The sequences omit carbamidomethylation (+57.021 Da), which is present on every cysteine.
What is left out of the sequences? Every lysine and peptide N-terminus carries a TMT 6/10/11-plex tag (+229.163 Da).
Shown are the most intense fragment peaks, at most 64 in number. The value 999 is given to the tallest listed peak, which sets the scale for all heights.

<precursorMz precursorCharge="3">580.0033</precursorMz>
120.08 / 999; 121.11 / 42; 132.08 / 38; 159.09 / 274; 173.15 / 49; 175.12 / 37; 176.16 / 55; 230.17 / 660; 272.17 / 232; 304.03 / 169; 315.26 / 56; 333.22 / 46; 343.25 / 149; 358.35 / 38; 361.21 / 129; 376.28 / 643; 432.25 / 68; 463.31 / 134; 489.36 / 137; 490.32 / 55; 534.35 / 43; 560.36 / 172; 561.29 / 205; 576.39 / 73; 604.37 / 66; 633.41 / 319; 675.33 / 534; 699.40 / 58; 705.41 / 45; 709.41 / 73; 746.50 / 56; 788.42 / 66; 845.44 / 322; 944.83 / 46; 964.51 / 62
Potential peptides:
#1 MAENLGFLGSLK (confident)
Mods: only the fixed ones
Formula: C73[13C]8H134N16[15N]2O21S
Error: -1.2 ppm
Cleavages seen: 11 of 11
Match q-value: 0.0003
Order not shown by the fragments: none
What each peak is: immonium F = 120.08 | cleaved tag = 230.17 | y1 = 376.28 | b4 = 675.33 | b6 = 845.44 | y4 = 633.41 | b3 = 561.29 | y2 = 489.36 | b1 = 361.21 | y3 = 576.39 | b2 = 432.25 | b5 = 788.42 | y5 = 746.50 | a1 = 333.22

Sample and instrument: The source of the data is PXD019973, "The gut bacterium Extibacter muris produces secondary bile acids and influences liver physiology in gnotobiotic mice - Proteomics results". Sample origin: Mus musculus. Conditions of this sample: material: liver. The proteins underwent trypsin digestion. Mass spectrometer: Q Exactive HF.